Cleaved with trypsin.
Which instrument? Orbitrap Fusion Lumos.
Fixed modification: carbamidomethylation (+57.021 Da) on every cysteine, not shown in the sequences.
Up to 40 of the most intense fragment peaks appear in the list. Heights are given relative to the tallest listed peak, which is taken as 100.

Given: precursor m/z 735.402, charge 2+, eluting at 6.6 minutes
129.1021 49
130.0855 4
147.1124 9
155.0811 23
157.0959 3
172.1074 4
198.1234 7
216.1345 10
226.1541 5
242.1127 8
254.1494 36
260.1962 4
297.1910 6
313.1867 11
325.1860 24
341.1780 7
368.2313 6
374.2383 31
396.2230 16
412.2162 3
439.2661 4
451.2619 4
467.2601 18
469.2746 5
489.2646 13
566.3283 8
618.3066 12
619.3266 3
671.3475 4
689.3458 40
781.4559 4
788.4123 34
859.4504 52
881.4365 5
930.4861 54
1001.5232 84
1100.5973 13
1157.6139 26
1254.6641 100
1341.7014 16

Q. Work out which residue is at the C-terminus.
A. K (lysine).

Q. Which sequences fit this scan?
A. KSPGVAAAVAEDGGLK
Match probability: 99%

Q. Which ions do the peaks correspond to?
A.
  147.1124 y1
  260.1962 y2
  374.2383 y4
  489.2646 y5
  618.3066 y6
  689.3458 y7
  788.4123 y8
  859.4504 y9
  930.4861 y10
  1001.5232 y11
  1100.5973 y12
  1157.6139 y13
  1254.6641 y14
  1341.7014 y15
  671.3475 y15++
  216.1345 b2
  313.1867 b3
  469.2746 b5
  781.4559 b9
  129.1021 y1-H2O
  130.0855 y1-NH3
  619.3266 y14-NH3++
  198.1234 b2-H2O
  451.2619 b5-H2O
  155.0811 PG internal
  157.0959 GV internal
  242.1127 SPG internal
  254.1494 PGV internal
  325.1860 PGVA internal
  396.2230 PGVAA internal
  467.2601 PGVAAA internal

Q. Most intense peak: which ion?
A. For m/z 1254.6641, the assignment is y14: the last 14 residues (PGVAAAVAEDGGLK), charge 1+.